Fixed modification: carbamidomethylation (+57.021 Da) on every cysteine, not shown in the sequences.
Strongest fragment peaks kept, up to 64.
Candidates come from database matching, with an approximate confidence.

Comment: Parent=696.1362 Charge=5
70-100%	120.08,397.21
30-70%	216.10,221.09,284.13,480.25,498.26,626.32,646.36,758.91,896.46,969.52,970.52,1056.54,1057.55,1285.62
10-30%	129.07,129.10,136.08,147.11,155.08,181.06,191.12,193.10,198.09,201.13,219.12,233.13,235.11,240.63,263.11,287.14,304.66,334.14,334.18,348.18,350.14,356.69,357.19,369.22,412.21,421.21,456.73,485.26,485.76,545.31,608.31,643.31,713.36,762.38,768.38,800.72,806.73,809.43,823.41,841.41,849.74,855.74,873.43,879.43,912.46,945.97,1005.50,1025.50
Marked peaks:
m/z 147.11: y_1
m/z 545.31: y_5
m/z 646.36: y_6
m/z 809.43: y_7
m/z 896.46: y_8
m/z 1025.50: y_9
m/z 1285.62: y_11
m/z 643.31: y_11^2+
m/z 768.38: y_19^3+
m/z 806.73: y_20^3+
m/z 855.74: y_21^3+
m/z 879.43: y_22^3+
m/z 155.08: b_2
m/z 284.13: b_3
m/z 397.21: b_4
m/z 498.26: b_5
m/z 626.32: b_6
m/z 713.36: b_7
m/z 841.41: b_8
m/z 912.46: b_9
m/z 129.10: y_1-H2O
m/z 1005.50: y_17-NH3^2+
m/z 480.25: b_5-H2O
m/z 608.31: b_6-H2O
m/z 823.41: b_8-H2O
m/z 369.22: a_4
m/z 191.12: int AF-CO
m/z 198.09: int QS-H2O
m/z 216.10: int QS
m/z 219.12: int AF
m/z 235.11: int FD-CO
m/z 263.11: int FD
m/z 287.14: int SQA
m/z 334.14: int AFD
m/z 120.08: F immonium
m/z 136.08: Y immonium
Best hit: PGEITQSQAFDFEFTHVEKPYESYTGQNVK
Estimated confidence: confident, 99%
Next best: none
Mods: none; Chemical formula: C157H226N38O52; Taxon: Homo sapiens

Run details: Sample source (organism): Homo sapiens. The sample was digested using trypsin. Ion dissociation was performed by HCD.